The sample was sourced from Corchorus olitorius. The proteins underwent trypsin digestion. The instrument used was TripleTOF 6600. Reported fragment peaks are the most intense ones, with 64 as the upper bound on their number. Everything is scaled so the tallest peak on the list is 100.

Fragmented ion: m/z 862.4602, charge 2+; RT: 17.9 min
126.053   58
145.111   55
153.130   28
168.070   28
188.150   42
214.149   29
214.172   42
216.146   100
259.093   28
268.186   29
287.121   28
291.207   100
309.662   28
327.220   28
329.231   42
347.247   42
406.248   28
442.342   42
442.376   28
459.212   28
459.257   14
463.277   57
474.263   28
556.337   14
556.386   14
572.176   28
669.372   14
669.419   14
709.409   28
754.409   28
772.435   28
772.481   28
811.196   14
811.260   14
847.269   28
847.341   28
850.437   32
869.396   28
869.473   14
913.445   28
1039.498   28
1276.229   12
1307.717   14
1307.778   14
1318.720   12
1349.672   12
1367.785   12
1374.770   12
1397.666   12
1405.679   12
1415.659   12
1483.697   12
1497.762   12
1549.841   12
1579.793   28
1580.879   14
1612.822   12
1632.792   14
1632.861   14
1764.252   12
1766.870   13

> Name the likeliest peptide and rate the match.
(itraq4)-ALLNESNEFVGDK(itraq4) (confidence 0.95)

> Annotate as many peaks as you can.
145.11 intact tag | 188.15 a1 | 216.15 b1 | 329.23 b2 | 406.25 y2 | 709.41 y5 | 754.41 b6-H2O | 772.44 b6 | 1039.50 y8

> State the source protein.
Triosephosphate isomerase (COLO4_18514, A0A1R3J8Y9), residues 101 to 113.

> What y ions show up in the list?
y2, y5 and y8.